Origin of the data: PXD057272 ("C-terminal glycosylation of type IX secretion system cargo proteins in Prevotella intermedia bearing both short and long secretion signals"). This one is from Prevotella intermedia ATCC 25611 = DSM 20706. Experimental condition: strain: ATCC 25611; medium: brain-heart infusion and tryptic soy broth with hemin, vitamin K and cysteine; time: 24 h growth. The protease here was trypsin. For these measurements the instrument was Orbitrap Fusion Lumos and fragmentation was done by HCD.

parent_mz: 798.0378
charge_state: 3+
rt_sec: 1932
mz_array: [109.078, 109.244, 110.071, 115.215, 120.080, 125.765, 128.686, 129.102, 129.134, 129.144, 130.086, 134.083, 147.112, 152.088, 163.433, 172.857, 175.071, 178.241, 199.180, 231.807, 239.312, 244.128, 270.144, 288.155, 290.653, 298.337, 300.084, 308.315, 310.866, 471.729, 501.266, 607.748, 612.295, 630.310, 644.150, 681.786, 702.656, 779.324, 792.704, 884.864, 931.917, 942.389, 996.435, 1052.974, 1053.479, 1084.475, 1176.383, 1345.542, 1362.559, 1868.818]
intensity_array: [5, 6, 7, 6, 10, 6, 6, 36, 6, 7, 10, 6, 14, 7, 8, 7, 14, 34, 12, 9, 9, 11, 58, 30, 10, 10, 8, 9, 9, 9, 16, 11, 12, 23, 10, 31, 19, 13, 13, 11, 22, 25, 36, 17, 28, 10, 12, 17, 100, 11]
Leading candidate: SSLLEGSDKIPEGHYEEENMK (90%)
Calculated mass: 2391.0900 Da; Cleavages seen: 8 of 20; From protein: 7-cyano-7-deazaguanine synthase (queC, A0A3R8HMV7); Protein positions: 70-90; Observed mass: 2391.092 Da; Residues the ladder does not order: G6-I10, P11-H14, E16-M20
Matched peaks: {"110.071": "imm(H)", "129.102": "y1-18", "130.086": "y1-17", "147.112": "y1", "175.071": "b2", "244.128": "int(DK)", "270.144": "b3-18", "288.155": "b3", "681.786": "y11^2", "779.324": "y6", "931.917": "y16^2", "942.389": "y7", "996.435": "y17^2", "1052.974": "y18^2", "1053.479": "y18^2 13C", "1345.542": "y11-17", "1362.559": "y11"}